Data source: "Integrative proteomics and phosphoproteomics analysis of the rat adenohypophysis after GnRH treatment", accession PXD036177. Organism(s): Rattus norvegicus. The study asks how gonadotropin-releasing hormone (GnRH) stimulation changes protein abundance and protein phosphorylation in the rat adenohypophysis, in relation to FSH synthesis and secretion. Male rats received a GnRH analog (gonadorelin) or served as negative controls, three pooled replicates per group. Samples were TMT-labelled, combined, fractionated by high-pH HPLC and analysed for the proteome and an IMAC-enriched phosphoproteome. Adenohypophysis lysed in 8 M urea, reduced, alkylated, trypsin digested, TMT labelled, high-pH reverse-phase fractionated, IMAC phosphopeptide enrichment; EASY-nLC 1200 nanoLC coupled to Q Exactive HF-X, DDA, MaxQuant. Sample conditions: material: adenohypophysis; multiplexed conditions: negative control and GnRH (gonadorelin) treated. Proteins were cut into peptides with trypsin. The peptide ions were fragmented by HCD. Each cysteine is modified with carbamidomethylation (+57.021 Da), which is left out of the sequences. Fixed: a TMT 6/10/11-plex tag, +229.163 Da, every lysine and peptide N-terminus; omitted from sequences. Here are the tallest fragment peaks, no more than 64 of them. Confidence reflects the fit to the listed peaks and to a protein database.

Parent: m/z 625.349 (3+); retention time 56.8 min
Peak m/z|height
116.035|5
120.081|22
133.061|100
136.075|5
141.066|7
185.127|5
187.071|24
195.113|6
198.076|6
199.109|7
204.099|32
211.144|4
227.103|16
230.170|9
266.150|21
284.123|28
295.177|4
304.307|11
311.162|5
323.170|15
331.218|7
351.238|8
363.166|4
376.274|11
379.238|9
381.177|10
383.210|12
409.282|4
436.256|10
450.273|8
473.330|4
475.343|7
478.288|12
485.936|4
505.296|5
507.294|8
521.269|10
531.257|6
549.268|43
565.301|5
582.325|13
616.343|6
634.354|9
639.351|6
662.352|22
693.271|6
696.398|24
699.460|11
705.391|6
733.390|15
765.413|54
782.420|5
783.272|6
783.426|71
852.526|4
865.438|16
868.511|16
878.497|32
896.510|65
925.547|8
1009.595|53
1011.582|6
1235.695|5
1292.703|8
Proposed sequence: TFFASLLPEGPPALAN - 99%
Molecular formula: C86[13C]4H137N18[15N]O24 | Theoretical neutral mass: 1873.0188 Da | Explained intensity: 76% | Order not fixed by the main ion series: F3-A4, P8-E9, P11-L14
Peak identities:
- 116.035: y1-17
- 120.081: imm F
- 133.061: y1
- 185.127: internal AL
- 187.071: y2-17
- 195.113: internal PP
- 199.109: internal PE-28
- 204.099: y2
- 211.144: internal LP
- 227.103: internal PE
- 230.170: tag ion
- 266.150: internal PPA
- 284.123: internal PEG
- 323.170: internal GPPA
- 331.218: b1
- 379.238: internal PPAL
- 381.177: internal PEGP
- 450.273: internal PPALA
- 478.288: b2
- 549.268: internal PEGPPA
- 565.301: y6-17
- 582.325: y6
- 639.351: y7
- 696.398: b4
- 765.413: b5-18
- 783.426: b5
- 865.438: y9
- 868.511: a6
- 878.497: b6-18
- 896.510: b6
- 1009.595: b7
- 1235.695: b9
- 1292.703: b10